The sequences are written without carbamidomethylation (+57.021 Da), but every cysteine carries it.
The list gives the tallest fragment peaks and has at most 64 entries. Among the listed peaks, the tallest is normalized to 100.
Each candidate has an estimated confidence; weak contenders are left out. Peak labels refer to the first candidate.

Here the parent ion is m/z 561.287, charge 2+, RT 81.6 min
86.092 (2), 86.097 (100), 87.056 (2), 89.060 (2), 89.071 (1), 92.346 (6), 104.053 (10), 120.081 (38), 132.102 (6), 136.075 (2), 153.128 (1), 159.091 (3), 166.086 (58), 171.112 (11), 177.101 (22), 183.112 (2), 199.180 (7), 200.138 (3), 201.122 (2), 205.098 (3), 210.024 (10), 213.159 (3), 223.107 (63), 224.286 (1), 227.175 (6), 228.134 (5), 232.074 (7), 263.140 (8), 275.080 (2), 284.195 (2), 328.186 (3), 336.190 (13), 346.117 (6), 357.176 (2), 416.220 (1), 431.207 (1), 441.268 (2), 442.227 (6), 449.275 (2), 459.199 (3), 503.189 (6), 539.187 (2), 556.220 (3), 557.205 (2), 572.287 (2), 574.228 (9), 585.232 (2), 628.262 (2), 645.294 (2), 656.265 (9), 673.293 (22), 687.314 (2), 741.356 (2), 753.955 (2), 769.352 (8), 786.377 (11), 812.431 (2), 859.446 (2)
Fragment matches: 86.097 = immonium L/I, 223.107 = y2, 166.086 = y1, 120.081 = immonium F, 673.293 = b6, 336.190 = y3, 786.377 = b7, 171.112 = int. LG, 656.265 = b6-NH3, 574.228 = b5, 769.352 = b7-NH3, 199.180 = int. IL-CO, 232.074 = b2, 227.175 = int. IL, 503.189 = int. CNLD, 442.227 = int. NLDV, 346.117 = b3, 228.134 = int. NL, 213.159 = int. VI, 205.098 = y2-H2O, 200.138 = int. NL-CO, 459.199 = b4, 556.220 = b5-H2O, 328.186 = int. LDV, 449.275 = y4, 87.056 = immonium N, 275.080 = int. CN, 557.205 = b5-NH3, 441.268 = int. LDVI, 284.195 = int. ILG, 431.207 = a4
Candidate: ACNLDVILGF
Confidence in the match: 99%
Mods: only the fixed ones; Molecular formula: C50H80N12O15S; Monoisotopic mass: 1120.5587 Da; Intensity explained: 80%; Cleavages seen: 8 of 9

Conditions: The sample was sourced from Homo sapiens. Experimental condition: material: nasal mucosa tissue; clinical group: chronic rhinosinusitis. Digestion: trypsin. Tandem mass spectra were obtained on Q Exactive HF by means of HCD fragmentation.